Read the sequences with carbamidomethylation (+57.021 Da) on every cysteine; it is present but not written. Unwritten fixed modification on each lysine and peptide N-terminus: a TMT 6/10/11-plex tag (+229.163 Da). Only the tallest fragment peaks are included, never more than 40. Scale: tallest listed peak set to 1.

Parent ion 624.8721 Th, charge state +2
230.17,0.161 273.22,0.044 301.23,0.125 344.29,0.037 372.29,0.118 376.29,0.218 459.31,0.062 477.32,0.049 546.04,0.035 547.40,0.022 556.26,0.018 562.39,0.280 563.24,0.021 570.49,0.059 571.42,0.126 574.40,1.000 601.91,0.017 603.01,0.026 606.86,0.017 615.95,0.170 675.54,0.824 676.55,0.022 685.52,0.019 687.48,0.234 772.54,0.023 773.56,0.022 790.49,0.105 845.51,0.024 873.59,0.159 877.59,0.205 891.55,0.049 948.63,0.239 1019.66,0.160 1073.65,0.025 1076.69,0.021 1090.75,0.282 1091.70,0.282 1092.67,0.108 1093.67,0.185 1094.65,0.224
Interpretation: AASDIWK [secure, 99%]
Molecular formula: C52[13C]8H95N11[15N]2O15
Monoisotopic mass: 1247.7280 Da
Explained intensity: 67%
Organism: Homo sapiens
Measured neutral mass: 1247.730 Da
Order taken from the database: none
Fragment matches: 273.22 -> a1, 301.23 -> b1, 344.29 -> a2, 372.29 -> b2, 376.29 -> y1, 459.31 -> b3, 562.39 -> y2, 563.24 -> y2 13C, 574.40 -> b4, 615.95 -> parent-H2O(2+), 675.54 -> y3, 676.55 -> y3 13C, 687.48 -> b5, 772.54 -> y4-H2O, 790.49 -> y4, 845.51 -> a6, 873.59 -> b6, 877.59 -> y5, 948.63 -> y6

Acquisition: The sample comes from Homo sapiens. Conditions of this sample: run type: fraction series; strain: Jurkat; material: cells; health: T-cell acute lymphoblastic leukemia cell line; time: 4 hours; tmt channels: vehicle (DMSO) x3, ALV1 1 µM, ALV2 1 µM; fraction: 15. Protease used: trypsin. Measured on Orbitrap Fusion Lumos (CID). Fragments were measured at unit resolution, so match them within 0.5 m/z.